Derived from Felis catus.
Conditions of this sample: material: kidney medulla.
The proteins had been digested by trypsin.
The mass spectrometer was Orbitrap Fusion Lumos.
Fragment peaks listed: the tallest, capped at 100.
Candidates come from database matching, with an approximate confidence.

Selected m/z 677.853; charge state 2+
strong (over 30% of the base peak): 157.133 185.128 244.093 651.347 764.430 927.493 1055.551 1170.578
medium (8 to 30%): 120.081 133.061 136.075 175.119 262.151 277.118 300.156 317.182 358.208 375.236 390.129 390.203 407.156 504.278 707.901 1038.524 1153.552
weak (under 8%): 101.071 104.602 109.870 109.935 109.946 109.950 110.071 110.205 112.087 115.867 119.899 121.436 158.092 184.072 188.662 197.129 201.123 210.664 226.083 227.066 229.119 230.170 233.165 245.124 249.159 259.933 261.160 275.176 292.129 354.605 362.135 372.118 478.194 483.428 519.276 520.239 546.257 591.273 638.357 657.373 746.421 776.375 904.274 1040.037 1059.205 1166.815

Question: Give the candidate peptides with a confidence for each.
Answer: AIDQYIFELSR
Reliability: 99%

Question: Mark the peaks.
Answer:
101.071: immonium Q
112.087: immonium R-NH3
120.081: immonium F
136.075: immonium Y
157.133: a2
158.092: y1-NH3
175.119: y1
185.128: b2
201.123: int. LS
229.119: int. ID
233.165: int. IF-CO
244.093: int. DQ
245.124: y2-NH3
261.160: int. IF
262.151: y2
277.118: int. FE
292.129: int. QY
300.156: b3
358.208: y3-NH3
375.236: y3
390.203: int. IFE
407.156: int. DQY
504.278: y4
519.276: y8-H2O 2+
520.239: int. IDQY
591.273: b5
651.347: y5
746.421: y6-H2O
764.430: y6
927.493: y7
1038.524: y8-NH3
1055.551: y8
1153.552: y9-NH3
1170.578: y9

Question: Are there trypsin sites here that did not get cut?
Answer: The peptide contains none.

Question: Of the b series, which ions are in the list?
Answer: b2, b3 and b5.

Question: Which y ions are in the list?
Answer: y1, y2, y3, y4, y5, y6, y7, y8 and y9.